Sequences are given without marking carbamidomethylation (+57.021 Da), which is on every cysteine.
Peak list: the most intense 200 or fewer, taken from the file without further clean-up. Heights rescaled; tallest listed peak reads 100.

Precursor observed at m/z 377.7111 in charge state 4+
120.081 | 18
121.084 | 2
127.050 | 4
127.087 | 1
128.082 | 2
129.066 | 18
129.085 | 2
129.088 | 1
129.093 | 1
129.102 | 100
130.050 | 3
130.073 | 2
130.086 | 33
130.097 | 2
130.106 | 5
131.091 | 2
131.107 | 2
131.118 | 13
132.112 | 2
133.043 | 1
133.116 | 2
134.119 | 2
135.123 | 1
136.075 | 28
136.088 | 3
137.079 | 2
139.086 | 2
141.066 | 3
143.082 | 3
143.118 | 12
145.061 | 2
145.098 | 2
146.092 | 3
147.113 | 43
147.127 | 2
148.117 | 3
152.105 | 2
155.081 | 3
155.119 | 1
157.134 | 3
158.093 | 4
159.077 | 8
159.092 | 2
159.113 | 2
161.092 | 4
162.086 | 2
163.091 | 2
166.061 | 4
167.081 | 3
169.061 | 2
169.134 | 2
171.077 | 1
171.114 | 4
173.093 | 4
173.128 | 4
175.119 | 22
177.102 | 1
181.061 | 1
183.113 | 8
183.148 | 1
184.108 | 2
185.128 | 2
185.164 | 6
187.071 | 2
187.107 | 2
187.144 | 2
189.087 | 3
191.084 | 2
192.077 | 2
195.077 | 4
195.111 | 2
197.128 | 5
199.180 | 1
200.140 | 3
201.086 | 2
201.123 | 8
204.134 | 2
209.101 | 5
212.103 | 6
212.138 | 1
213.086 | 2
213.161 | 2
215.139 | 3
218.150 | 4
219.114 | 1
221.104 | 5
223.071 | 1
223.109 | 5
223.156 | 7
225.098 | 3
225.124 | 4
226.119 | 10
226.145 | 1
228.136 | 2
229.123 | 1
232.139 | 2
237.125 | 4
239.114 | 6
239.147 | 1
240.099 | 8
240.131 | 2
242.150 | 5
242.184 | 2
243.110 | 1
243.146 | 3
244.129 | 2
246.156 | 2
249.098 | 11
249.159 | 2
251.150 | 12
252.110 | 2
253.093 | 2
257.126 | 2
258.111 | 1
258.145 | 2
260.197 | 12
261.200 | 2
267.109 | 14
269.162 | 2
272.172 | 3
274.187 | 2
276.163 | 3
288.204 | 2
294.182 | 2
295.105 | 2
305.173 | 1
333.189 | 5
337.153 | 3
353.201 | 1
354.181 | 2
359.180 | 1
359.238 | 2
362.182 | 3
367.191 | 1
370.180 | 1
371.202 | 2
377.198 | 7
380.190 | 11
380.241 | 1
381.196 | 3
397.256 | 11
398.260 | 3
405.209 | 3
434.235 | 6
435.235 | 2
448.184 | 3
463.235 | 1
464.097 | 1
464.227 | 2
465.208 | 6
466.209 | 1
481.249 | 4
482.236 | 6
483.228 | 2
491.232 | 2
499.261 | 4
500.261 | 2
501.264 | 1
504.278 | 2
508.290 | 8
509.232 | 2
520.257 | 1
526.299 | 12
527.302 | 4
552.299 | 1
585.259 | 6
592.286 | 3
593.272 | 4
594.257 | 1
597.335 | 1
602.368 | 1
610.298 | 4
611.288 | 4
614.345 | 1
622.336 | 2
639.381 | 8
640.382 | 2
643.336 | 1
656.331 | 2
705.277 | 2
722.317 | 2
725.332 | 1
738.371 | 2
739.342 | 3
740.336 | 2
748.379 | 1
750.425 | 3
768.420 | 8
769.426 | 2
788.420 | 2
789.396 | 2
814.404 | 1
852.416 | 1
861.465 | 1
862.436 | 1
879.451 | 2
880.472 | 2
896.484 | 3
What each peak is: 147.113 y(1); 260.197 y(2); 397.256 y(3); 526.299 y(4); 639.381 y(5); 768.420 y(6); 896.484 y(7); 242.150 b(2); 129.102 y(1)-H2O; 130.086 y(1)-NH3; 508.290 y(4)-H2O; 879.451 y(7)-NH3; 504.278 y(8)-NH3++; 225.124 b(2)-NH3; 852.416 b(7)-NH3; 362.182 int(IEH-H2O); 371.202 int(QNK); 380.190 int(IEH); 499.261 int(QQNK); 509.232 int(EIEH); 131.091 y(1)-NH3 M+1; 148.117 y(1) M+1; 261.200 y(2) M+1; 381.196 int(IEH) M+1; 398.260 y(3) M+1; 500.261 int(QQNK) M+1; 501.264 int(QQNK) M+2; 527.302 y(4) M+1; 640.382 y(5) M+1; 769.426 y(6) M+1
Call: IQQNKQEIEHLK [very high, 99%]
Formula: C65H110N20O21 | Calculated mass: 1506.8154 Da | Matched intensity: 34% | Bonds covered: 8 of 11 | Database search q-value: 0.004 | Observed mass: 1506.815 Da | Residues whose order the peaks leave open: I1-Q2, Q3-K5

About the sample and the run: The peptides result from digestion with trypsin. Measured on Q Exactive HF (HCD).